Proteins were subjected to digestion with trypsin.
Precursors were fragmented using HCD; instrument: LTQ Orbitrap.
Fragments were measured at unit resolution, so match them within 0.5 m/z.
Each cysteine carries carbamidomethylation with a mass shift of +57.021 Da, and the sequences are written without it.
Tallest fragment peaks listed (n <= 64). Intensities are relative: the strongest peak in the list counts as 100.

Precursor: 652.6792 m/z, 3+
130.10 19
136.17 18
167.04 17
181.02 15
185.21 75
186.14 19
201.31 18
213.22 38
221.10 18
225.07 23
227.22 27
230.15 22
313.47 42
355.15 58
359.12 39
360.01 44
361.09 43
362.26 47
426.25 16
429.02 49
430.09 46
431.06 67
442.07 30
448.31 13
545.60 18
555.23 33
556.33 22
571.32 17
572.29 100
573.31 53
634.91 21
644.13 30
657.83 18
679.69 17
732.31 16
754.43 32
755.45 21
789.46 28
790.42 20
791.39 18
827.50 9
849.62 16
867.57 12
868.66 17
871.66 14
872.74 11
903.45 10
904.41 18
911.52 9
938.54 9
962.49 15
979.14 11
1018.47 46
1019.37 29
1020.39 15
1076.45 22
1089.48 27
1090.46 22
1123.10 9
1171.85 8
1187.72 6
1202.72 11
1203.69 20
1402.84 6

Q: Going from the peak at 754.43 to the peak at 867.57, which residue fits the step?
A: That is a gap of 113.14, so it matches leucine or isoleucine (L/I) (residue mass 113.08).

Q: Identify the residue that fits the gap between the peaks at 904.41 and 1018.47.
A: The interval measures 114.06 and matches asparagine (N), residue mass 114.04.

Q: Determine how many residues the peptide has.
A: Its length is 18 residues.

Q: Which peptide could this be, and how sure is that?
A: VITQIAQLANDGCPLSQK, probability 99%

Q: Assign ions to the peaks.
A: 362.26: y3 | 572.29: y5 | 732.31: y6 | 789.46: y7 | 904.41: y8 | 1018.47: y9 | 1089.48: y10 | 545.60: y10^2+ | 1202.72: y11 | 213.22: b2 | 442.07: b4 | 555.23: b5 | 754.43: b7 | 867.57: b8 | 938.54: b9 | 130.10: y1-NH3 | 849.62: b8-H2O | 185.21: a2 | 1019.37: y9 iso1 | 1090.46: y10 iso1

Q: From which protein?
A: Collagen alpha-1(XXVIII) chain (col28a2a, F1QAB3), residues 239 to 256.